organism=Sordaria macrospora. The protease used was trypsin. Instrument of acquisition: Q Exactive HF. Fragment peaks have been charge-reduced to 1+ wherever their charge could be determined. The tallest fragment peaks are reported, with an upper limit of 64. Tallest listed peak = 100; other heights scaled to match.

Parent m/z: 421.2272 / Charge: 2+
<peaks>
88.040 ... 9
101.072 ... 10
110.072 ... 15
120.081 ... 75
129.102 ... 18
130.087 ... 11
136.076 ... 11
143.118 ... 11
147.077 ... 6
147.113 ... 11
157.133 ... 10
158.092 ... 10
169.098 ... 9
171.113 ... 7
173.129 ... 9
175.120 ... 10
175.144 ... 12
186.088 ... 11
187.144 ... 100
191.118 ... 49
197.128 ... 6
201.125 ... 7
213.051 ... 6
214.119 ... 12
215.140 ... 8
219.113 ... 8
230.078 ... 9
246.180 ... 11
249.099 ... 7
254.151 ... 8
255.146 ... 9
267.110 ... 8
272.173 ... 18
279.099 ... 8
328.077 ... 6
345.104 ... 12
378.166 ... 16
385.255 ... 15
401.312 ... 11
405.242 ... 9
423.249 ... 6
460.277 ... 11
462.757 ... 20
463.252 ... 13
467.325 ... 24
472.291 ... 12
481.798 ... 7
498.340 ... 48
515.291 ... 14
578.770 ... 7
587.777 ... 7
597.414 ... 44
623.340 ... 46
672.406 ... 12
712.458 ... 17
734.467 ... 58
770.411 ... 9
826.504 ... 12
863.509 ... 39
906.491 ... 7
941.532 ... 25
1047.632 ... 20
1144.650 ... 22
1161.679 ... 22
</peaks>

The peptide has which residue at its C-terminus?
Lysine (K).

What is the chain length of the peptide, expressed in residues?
Residues: 7.

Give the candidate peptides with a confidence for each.
AFYDVVK
Probability correct: 99%

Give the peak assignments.
88.040 = immonium D, 120.081 = immonium F, 129.102 = y1-H2O, 130.087 = y1-NH3, 136.076 = immonium Y, 147.113 = y1, 191.118 = a2, 219.113 = b2, 246.180 = y2, 378.166 = internal YDV, 460.277 = y4, 623.340 = y5, 770.411 = y6

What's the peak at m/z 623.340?
m/z 623.340 = y5; the last 5 residues (YDVVK), charge 1+.

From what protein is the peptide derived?
RAS2 protein (SMACR_03107, A0A8S8ZY76), residues 180 to 186 (other genes whose proteins hold it: 1).